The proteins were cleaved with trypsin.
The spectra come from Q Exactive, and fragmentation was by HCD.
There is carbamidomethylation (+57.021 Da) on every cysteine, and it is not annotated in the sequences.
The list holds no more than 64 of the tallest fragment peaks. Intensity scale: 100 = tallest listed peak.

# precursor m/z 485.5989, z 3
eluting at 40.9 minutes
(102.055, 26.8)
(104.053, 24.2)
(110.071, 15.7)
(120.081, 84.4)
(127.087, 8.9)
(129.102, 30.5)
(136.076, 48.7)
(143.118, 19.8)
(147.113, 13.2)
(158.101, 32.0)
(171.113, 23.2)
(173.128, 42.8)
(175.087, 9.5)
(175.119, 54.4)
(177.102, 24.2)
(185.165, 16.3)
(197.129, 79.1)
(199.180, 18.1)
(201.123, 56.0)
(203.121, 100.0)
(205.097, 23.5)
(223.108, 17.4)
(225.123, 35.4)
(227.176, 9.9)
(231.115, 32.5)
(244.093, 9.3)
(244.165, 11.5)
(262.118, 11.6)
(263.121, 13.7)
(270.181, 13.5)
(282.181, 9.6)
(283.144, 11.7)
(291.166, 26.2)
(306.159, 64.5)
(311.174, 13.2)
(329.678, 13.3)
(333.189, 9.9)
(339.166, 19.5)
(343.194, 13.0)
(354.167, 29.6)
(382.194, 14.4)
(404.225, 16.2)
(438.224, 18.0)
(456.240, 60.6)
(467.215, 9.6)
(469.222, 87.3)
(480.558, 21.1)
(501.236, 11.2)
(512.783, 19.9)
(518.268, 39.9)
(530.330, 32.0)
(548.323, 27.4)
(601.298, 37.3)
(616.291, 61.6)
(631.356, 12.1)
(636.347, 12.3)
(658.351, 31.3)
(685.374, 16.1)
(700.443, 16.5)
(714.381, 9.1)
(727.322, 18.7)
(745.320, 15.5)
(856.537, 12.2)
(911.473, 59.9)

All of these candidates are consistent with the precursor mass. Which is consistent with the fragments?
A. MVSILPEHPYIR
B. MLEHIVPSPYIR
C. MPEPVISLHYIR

Answer: A
A count of matched b and y ions gives 8 for A, 2 for B and 1 for C.

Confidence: 99%
Marked peaks:
* 102.055 = immonium E
* 104.053 = immonium M
* 110.071 = immonium H
* 136.076 = immonium Y
* 175.119 = y1
* 203.121 = a2
* 231.115 = b2
* 343.194 = y5^2+
* 456.240 = y7^2+
* 512.783 = y8^2+
* 548.323 = y4
* 685.374 = y5
* 911.473 = y7